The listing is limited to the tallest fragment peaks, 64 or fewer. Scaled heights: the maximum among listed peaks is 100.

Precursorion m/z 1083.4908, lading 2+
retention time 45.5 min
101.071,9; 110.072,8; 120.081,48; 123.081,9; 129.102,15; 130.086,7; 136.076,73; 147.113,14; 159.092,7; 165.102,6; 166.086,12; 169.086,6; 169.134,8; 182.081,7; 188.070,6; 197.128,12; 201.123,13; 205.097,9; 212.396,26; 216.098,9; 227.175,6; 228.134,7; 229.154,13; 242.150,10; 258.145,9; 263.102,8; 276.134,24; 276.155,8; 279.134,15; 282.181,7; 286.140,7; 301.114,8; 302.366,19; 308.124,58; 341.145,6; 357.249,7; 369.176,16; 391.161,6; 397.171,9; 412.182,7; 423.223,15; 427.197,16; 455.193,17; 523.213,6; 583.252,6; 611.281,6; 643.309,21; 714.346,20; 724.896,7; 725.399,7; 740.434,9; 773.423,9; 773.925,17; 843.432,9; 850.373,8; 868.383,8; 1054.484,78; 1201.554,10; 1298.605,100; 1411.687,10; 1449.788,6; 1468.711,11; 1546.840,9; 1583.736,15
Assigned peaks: {"147.113": "y1", "276.155": "y2", "423.223": "y3", "643.309": "y5", "714.346": "y6", "1054.484": "y9", "1201.554": "y10", "1298.605": "y11", "1411.687": "y12", "1468.711": "y13", "1583.736": "y14", "308.124": "b3", "455.193": "b4", "583.252": "b5", "868.383": "b8", "129.102": "y1-H2O", "130.086": "y1-NH3", "258.145": "y2-H2O", "850.373": "b8-H2O", "427.197": "a4", "276.134": "internal-FQ", "286.140": "internal-N(deam)GL", "301.114": "internal-QN(deam)G", "341.145": "internal-PNE", "391.161": "internal-FQN(deam)", "412.182": "internal-PNEA", "101.071": "imm(Q)", "120.081": "imm(F)", "136.076": "imm(Y)"}
ID: SGYFQN(deam)GLPFPNEAGYFEK
P(correct): 0.99
PTMs: deamidation on N6
Share of listed intensity explained: 65%
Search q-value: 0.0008
Measured neutral mass: 2164.967 Da

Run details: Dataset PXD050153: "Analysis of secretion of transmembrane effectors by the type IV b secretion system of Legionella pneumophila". The biological source of the sample is Legionella pneumophila. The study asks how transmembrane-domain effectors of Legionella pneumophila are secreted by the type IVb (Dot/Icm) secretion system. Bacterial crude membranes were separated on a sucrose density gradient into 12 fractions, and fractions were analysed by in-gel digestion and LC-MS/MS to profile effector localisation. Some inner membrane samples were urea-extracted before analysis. The protein sample was treated with trypsin for digestion. Spectra were acquired by HCD fragmentation; the instrument was Q Exactive.